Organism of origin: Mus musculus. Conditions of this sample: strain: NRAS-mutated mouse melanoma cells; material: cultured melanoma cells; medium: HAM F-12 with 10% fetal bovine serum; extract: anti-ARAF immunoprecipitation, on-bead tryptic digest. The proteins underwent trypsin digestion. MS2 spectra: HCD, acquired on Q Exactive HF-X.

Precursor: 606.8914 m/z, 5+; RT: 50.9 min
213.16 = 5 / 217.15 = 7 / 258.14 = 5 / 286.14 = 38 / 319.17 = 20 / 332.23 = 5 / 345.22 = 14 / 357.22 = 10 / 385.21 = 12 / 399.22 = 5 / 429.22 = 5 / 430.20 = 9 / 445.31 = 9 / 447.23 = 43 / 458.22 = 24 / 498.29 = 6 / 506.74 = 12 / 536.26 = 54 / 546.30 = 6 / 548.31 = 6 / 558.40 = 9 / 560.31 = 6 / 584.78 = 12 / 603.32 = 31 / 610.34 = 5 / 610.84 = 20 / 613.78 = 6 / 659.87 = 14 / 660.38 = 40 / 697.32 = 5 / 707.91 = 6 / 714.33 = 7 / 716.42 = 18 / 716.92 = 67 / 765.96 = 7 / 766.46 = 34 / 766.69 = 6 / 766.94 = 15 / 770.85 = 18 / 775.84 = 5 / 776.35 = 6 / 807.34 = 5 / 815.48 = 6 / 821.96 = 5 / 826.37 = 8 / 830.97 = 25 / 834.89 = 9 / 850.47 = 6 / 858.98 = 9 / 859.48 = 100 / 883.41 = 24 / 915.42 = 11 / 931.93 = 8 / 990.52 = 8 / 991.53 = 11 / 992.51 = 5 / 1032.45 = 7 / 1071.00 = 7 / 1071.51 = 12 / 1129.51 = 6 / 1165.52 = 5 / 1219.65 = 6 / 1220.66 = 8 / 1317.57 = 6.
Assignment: GVPNHIHMGAGPPPQFNRMEEMGVQSGR - highly likely
Calculated monoisotopic mass: 3029.4171 Da; Precursor mass error: +1.2 ppm; Share of listed intensity explained: 29%; Backbone bonds with an ion: 10 of 27; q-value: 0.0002; From protein: Protein CASC3 (Casc3, Q8K3W3); Neutral mass: 3029.421 Da
Annotation: 319.17 y3; 447.23 y4; 546.30 y5; 603.32 y6; 697.32 y12^2+; 770.85 y13^2+; 834.89 y14^2+; 883.41 y15^2+; 931.93 y16^2+; 1071.51 b11; 536.26 b11^2+; 584.78 b12^2+; 429.22 y4-H2O; 430.20 y4-NH3; 826.37 y14-NH3^2+; 1129.51 y21-H2O^2+